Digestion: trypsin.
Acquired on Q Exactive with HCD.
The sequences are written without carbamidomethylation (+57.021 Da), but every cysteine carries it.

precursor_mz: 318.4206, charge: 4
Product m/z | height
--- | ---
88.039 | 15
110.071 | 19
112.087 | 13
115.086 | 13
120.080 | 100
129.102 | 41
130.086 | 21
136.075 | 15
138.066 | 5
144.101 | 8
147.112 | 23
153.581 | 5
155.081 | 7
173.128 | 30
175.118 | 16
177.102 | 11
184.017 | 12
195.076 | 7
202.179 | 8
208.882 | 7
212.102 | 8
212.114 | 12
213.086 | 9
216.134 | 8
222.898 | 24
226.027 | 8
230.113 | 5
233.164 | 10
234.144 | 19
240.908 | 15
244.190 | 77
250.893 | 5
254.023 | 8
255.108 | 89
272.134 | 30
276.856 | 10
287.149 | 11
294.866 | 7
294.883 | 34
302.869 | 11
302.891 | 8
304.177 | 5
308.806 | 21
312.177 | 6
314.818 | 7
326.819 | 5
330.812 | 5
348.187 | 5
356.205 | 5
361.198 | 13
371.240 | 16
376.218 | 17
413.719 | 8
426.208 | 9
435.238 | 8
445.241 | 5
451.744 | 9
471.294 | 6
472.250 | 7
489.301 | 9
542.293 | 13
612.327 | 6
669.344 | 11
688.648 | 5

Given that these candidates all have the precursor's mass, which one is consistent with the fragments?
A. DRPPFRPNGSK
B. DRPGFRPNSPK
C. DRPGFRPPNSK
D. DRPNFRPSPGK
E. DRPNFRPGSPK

Final answer: C, DRPGFRPPNSK.

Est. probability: 0.99
Matched peaks: a1 88.039; immonium R-NH3 112.087; immonium F 120.080; y1-H2O 129.102; y1-NH3 130.086; y1 147.112; y2-H2O 216.134; y2 234.144; b2-NH3 255.108; b2 272.134; y3 348.187; internal GFR 361.198; b7(2+) 413.719; b4 426.208; y4 445.241; y8(2+) 451.744; y5 542.293